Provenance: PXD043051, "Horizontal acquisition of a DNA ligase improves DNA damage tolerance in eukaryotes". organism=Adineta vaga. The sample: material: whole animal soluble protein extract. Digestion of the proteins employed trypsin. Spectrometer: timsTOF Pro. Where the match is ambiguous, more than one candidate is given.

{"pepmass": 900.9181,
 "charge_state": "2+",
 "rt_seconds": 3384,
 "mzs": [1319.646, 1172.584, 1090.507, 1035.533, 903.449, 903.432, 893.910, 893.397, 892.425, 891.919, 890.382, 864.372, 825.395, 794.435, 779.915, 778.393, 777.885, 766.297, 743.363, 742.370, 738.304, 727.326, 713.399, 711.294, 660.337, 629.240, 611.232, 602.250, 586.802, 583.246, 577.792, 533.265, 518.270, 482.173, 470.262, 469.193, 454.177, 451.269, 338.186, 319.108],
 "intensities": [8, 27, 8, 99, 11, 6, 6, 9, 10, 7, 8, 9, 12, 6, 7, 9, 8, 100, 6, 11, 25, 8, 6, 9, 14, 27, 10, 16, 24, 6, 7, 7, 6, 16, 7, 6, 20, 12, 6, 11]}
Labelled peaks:
ion	m/z
b3	319.11
y2	338.19
y3	451.27
a4	454.18
b4	482.17
y8^2	518.27
y9-H2O^2	577.79
y9^2	586.80
b10-H2O^2	602.25
b5-H2O	611.23
b5	629.24
y10^2	660.34
a6	738.30
b6	766.30
y6	825.40
p-H2O^2	891.92
p-H2O^2 isotope	892.43
y8	1035.53
y9	1172.58
y10	1319.65
Plausible peptides:
#1 SC[+57.0215]AYFHPINMEIYR (99%)
Monoisotopic mass: 1799.8123 Da | Backbone bonds with an ion: 7 of 13 | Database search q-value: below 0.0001 | Residues the ladder does not order: S1-A3, P7-I8, N9-E11, Y13-R14